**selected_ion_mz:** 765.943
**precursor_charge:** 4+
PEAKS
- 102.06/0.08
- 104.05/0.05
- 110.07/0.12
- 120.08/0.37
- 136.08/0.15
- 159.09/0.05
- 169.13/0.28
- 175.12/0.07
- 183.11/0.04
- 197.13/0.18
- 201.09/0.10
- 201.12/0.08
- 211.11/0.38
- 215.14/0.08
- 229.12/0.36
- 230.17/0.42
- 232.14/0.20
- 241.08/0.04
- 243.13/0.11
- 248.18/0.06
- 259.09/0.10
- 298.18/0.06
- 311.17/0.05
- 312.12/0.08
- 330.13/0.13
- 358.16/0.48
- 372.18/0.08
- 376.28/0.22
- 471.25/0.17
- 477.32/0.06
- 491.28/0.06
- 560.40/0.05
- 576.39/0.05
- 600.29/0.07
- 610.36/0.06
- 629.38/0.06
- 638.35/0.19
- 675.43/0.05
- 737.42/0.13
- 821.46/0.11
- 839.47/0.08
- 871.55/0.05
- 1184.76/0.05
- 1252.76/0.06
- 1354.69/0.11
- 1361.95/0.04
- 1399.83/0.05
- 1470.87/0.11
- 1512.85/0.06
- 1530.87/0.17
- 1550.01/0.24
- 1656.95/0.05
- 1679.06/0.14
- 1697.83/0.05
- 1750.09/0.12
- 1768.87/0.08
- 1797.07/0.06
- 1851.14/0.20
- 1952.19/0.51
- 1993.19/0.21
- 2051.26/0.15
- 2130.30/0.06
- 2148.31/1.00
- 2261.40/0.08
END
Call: [+42.0106]-SVELEEALPVTTAEGMAK[+229.1629]K[+229.1629]VTK[+229.1629]
Confidence in the match: 0.99
Modifications: acetylation on the N-terminus, a TMT 6/10/11-plex tag on K18, a TMT 6/10/11-plex tag on K19 and a TMT 6/10/11-plex tag on K22 | Formula: C127[13C]12H237N28[15N]3O42S | Calculated mass: 3059.7397 Da | Bond coverage: 16 of 21 | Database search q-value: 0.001 | Protein: Histone H1.10 (H1-10, Q92522) | Location: 2-23 | Taxon: Homo sapiens
Labelled peaks:
  102.06 a1
  104.05 Imm-M
  169.13 PV-CO internal
  197.13 PV internal
  201.09 EA internal
  201.12 a2
  211.11 b2-H2O
  215.14 EL-CO internal
  229.12 b2
  230.17 intact tag
  241.08 EE-H2O internal
  243.13 EL internal
  259.09 EE internal
  298.18 PVT internal
  312.12 EEA-H2O internal
  330.13 EEA internal
  358.16 b3
  372.18 ELE internal
  376.28 y1
  471.25 b4
  477.32 y2
  576.39 y3
  600.29 b5
  1361.95 y6
  1550.01 y8
  1679.06 y9
  1750.09 y10
  1851.14 y11
  1952.19 y12
  2051.26 y13
  2130.30 y14-H2O
  2148.31 y14
  2261.40 y15

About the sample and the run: The material is from Homo sapiens. Digestion enzyme: trypsin. Measured on Q Exactive HF-X. The peak lists were processed by MaxQuant, which moves fragments of known charge to their 1+ m/z.